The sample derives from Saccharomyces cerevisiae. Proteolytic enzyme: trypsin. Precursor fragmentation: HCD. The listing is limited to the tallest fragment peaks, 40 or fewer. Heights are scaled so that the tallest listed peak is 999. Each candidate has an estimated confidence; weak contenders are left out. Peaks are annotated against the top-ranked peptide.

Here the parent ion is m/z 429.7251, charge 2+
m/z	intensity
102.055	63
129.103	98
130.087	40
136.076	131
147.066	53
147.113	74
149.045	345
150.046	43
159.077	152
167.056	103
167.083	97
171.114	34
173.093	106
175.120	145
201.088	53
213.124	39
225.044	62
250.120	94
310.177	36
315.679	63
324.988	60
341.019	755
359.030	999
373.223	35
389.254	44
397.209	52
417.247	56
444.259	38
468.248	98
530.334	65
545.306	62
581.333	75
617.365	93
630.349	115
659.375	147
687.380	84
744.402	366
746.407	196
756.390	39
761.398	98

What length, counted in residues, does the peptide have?
Number of residues: 7.

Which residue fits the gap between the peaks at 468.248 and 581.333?
The gap is 113.085, which matches leucine or isoleucine (L/I), residue mass 113.084.

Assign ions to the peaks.
y1 147.113
y2 310.177
y3 397.209
y4 468.248
y5 581.333
y6 744.402
y1-H2O 129.103
y1-NH3 130.087
a2 250.120
immonium Y 136.076

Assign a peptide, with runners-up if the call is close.
NYIASYK (prob. 0.99)

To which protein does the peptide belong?
Probable proline--tRNA ligase, mitochondrial (AIM10, P39965), residues 126 to 132.

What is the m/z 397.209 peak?
m/z 397.209 represents y3, namely the last 3 residues (SYK), charge 1+.